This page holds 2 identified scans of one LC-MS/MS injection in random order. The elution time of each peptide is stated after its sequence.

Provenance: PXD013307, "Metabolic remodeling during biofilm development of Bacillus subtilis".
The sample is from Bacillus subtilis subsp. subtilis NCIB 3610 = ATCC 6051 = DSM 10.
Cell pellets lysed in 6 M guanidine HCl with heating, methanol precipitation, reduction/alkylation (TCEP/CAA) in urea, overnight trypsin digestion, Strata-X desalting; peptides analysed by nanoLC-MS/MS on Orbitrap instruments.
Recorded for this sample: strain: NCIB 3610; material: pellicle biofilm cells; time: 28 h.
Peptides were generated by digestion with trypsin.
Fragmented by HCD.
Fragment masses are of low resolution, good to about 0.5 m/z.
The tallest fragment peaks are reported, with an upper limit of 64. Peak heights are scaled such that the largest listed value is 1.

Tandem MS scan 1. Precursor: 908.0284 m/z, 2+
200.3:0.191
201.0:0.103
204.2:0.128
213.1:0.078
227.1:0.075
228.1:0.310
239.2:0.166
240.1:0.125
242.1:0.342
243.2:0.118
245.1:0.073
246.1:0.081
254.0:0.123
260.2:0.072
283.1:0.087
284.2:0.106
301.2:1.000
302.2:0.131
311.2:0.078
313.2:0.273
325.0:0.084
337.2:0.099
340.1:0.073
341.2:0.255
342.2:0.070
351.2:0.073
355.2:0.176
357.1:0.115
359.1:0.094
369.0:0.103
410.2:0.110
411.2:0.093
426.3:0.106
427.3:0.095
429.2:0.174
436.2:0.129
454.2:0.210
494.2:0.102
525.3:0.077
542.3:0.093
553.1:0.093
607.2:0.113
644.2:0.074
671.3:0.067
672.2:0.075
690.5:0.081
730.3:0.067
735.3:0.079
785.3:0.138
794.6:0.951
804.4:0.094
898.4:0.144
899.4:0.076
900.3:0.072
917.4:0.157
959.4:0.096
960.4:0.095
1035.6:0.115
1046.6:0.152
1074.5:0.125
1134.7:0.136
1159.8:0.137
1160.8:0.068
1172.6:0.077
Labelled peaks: 204.2 y2, 301.2 y3, 429.2 y4, 542.3 y5, 671.3 y6, 898.4 y8, 1035.6 y9, 1134.7 y10, 794.6 y15++, 228.1 b2, 325.0 b3, 917.4 b9, 283.1 y3-H2O, 284.2 y3-NH3, 525.3 y5-NH3, 899.4 y8 13C
Putative IDs:
1. NIPVGTVVHNIELKPGK (prob. 99%)
Elution time: 57.7 minutes

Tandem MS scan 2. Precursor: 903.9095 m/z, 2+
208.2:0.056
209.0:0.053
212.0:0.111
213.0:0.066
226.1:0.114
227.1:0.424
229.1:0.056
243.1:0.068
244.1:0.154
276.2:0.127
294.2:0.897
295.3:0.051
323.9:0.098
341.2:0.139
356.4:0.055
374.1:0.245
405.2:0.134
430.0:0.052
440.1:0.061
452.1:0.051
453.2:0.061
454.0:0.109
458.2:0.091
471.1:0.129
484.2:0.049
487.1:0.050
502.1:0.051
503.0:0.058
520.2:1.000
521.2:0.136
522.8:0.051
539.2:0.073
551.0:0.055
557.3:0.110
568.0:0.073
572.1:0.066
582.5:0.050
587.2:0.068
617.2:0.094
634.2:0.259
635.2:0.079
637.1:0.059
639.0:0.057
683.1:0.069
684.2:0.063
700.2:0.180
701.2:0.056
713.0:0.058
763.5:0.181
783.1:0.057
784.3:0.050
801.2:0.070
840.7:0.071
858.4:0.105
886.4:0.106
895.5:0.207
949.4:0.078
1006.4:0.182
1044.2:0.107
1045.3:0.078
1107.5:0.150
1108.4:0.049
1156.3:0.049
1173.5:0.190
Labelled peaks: 294.2 y2, 520.2 y4, 634.2 y5, 763.5 y6, 949.4 y7, 1006.4 y8, 1107.5 y9, 243.1 b2, 471.1 b5, 700.2 b7, 801.2 b8, 858.4 b9, 1044.2 b10, 1173.5 b11, 276.2 y2-H2O, 405.2 y3-H2O, 502.1 y4-H2O, 617.2 y5-NH3, 226.1 b2-NH3, 453.2 b5-H2O, 454.0 b5-NH3, 683.1 b7-NH3, 1156.3 b11-NH3, 557.3 a6, 521.2 y4 13C, 635.2 y5 13C, 701.2 b7 13C, 1045.3 b10 13C, 1108.4 y9 13C
Putative IDs:
1. KNGGNNDTGWENPEFK (prob. 99%)
Elution time: 28.4 minutes